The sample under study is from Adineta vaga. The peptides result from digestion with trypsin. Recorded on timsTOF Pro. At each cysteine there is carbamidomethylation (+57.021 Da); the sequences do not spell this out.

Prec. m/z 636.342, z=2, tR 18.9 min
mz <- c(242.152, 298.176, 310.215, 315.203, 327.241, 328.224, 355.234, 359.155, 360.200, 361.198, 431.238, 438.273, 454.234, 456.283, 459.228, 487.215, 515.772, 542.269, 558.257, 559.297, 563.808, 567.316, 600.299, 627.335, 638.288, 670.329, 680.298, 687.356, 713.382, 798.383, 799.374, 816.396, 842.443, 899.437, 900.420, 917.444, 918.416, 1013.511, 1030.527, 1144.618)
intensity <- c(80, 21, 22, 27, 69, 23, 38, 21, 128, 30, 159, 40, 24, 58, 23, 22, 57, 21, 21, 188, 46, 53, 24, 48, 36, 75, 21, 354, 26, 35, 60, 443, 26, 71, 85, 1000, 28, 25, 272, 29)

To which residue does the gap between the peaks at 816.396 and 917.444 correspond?
A gap of 101.048 fits threonine (T), residue mass 101.048.

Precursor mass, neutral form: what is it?
The calculation (m/z − 1.00728) × 2 returns 1270.669 Da.

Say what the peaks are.
242.152 (b3) | 310.215 (internal-IIT-H2O) | 327.241 (a4) | 328.224 (internal-IIT) | 355.234 (b4) | 359.155 (internal-TEQ) | 360.200 (y3) | 431.238 (y4) | 438.273 (b5-H2O) | 456.283 (b5) | 459.228 (y8 2+) | 487.215 (internal-TEQQ) | 515.772 (y9 2+) | 542.269 (y5-NH3) | 559.297 (y5) | 567.316 (b6-H2O) | 627.335 (prec-H2O 2+) | 670.329 (y6-NH3) | 687.356 (y6) | 713.382 (b7) | 798.383 (y7-H2O) | 799.374 (y7-NH3) | 816.396 (y7) | 899.437 (y8-H2O) | 900.420 (y8-NH3) | 917.444 (y8) | 1013.511 (y9-NH3) | 1030.527 (y9)

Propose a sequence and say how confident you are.
1) AGIITEQQAGQR [very strong, 99%]